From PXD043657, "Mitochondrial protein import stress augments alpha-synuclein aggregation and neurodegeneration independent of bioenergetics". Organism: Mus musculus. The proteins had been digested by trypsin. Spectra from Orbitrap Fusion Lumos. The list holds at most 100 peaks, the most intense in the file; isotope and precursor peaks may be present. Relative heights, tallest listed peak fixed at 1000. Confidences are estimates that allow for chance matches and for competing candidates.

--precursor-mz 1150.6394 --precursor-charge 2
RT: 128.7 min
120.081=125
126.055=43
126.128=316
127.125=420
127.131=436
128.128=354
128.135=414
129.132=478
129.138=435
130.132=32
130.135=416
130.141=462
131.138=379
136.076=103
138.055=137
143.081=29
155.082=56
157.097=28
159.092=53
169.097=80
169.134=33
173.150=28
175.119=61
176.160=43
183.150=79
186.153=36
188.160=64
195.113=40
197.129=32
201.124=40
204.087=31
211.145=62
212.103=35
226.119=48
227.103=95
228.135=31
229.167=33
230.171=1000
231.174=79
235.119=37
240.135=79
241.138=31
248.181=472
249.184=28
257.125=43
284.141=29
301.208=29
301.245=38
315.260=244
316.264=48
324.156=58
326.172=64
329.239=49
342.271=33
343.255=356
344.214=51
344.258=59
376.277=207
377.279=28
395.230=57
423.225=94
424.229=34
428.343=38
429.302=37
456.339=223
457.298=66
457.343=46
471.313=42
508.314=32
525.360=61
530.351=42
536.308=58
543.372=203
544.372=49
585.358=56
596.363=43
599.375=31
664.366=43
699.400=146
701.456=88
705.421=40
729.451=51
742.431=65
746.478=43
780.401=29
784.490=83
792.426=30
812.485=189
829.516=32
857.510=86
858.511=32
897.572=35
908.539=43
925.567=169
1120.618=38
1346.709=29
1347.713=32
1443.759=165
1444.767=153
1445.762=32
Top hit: (+229.16)-IISWQPPEVIQQYLSGGR (confident)
Formula: C103[13C]4H167N26[15N]O29; Mass error: +5.0 ppm; Share of listed intensity explained: 68%; Protein: SEC14-like protein 2 (Sec14l2, Q99J08); Residues: 71-88; Species: Mus musculus; Observed mass: 2299.264 Da
Fragment assignments:
y1	175.119
y7	780.401
y10	1120.618
y12	1346.709
y13	1443.759
b1	343.255
b2	456.339
b3	543.372
b4	729.451
b5	857.510
b3-H2O	525.360
a1	315.260
a2	428.343
a4	701.456
a5	829.516
int. PPE	324.156
int. PEV	326.172
int. PPEV	423.225
int. PPEVI	536.308
int. PPEVIQ	664.366
Y immonium	136.076
W immonium	159.092
tag ion	230.171
reporter ion	126.128
reporter ion	127.125
reporter ion	127.131
reporter ion	128.128
reporter ion	128.135
reporter ion	129.132
reporter ion	129.138
reporter ion	130.132
reporter ion	130.135
reporter ion	130.141
reporter ion	131.138
tag ion isotope	231.174
a1 isotope	316.264
b1 isotope	344.258
int. PPEV isotope	424.229
b2 isotope	457.343
b3 isotope	544.372
b5 isotope	858.511
y12 isotope	1347.713
y13 isotope	1444.767
y13 2nd isotope	1445.762